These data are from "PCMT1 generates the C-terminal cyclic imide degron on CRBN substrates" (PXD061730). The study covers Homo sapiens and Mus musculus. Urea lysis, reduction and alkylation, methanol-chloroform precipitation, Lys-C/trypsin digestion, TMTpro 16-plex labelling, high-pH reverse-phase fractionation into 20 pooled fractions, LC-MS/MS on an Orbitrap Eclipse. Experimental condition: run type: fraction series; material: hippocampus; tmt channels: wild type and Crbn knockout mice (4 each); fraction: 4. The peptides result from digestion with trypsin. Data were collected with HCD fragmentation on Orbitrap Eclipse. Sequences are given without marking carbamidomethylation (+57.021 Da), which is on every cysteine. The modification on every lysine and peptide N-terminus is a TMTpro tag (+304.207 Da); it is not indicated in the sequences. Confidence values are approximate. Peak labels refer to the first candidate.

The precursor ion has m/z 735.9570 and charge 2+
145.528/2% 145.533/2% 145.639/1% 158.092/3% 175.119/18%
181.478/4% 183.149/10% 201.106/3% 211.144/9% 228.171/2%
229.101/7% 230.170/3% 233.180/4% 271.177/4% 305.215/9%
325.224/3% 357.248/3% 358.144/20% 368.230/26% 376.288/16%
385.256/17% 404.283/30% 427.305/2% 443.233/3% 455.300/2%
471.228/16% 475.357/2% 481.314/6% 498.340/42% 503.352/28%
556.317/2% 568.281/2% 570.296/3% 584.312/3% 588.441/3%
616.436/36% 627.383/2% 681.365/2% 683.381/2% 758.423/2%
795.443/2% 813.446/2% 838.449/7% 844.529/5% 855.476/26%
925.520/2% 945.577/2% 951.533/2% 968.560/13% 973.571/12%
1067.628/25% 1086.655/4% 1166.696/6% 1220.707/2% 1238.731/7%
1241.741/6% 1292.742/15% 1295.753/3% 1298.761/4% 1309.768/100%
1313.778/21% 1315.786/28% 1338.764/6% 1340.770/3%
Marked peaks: 175.12 is y1, 385.26 is y3, 498.34 is y4, 627.38 is y5, 758.42 is y6, 855.48 is y7, 968.56 is y8, 1067.63 is y9, 404.28 is b1, 503.35 is b2, 616.44 is b3, 844.53 is b5, 973.57 is b6, 1086.66 is b7, 158.09 is y1-NH3, 271.18 is y2-NH3, 368.23 is y3-NH3, 481.31 is y4-NH3, 838.45 is y7-NH3, 951.53 is y8-NH3, 376.29 is a1, 475.36 is a2, 588.44 is a3, 945.58 is a6, 183.15 is internal LP-CO, 201.11 is internal PM-CO, 211.14 is internal LP, 229.10 is internal PM, 358.14 is internal PME, 471.23 is internal LPME, 568.28 is internal PMELP, 681.37 is internal PMELPI, 305.22 is tag ion
Peptide matches: {"VVLPMELPIR": 0.99}
Mods: only the fixed ones
Precursor mass error: +2.0 ppm
Bond coverage: 8 of 9